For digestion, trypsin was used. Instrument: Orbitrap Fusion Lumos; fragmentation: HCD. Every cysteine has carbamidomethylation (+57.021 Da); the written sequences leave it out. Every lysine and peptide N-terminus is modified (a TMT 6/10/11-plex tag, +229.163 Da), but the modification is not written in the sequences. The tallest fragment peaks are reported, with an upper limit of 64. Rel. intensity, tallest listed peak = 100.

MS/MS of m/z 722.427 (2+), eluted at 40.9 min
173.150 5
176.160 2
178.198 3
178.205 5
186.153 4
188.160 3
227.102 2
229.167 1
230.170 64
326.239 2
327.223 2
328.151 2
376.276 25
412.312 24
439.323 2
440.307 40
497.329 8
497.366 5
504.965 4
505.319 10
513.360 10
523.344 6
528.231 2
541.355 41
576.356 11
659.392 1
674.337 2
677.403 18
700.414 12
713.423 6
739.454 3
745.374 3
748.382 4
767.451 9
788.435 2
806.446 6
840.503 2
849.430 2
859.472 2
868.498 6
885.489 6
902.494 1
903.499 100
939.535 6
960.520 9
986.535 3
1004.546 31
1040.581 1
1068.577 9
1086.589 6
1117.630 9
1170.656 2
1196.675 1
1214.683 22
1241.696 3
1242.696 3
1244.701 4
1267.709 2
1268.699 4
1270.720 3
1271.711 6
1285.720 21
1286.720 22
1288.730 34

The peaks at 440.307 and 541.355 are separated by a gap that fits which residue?
Delta = 101.048; match: threonine (T) (residue mass 101.048).

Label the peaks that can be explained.
* 376.276 = y1 +K
* 505.319 = y2 +E
* 576.356 = y3 +A
* 677.403 = y4 +T
* 806.446 = y5 +E
* 903.499 = y6 +P
* 1004.546 = y7 +T
* 1117.630 = y8 +I
* 327.223 = b1 +P
* 440.307 = b2 +I
* 541.355 = b3 +T
* 767.451 = b5 +PE
* 868.498 = b6 +T
* 939.535 = b7 +A
* 1068.577 = b8 +E
* 659.392 = y4-18
* 788.435 = y5-18
* 885.489 = y6-18
* 986.535 = y7-18
* 523.344 = b3-18
* 412.312 = a2
* 513.360 = a3
* 739.454 = a5
* 840.503 = a6
* 1040.581 = a8
* 713.423 = parent-18^2
* 227.102 = PE internal
* 328.151 = TPE internal
* 528.231 = PETAE internal
* 230.170 = tag ion

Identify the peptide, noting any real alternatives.
PITPETAEK, near certain

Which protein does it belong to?
Cell division control protein 42 homolog (Cdc42, P60766), residues 136 to 144.

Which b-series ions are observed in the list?
b1, b2, b3, b5, b6, b7 and b8.

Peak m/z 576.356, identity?
m/z 576.356 is due to y3, that is, the last 3 residues (AEK), charge 1+.

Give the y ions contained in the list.
y1, y2, y3, y4, y5, y6, y7 and y8.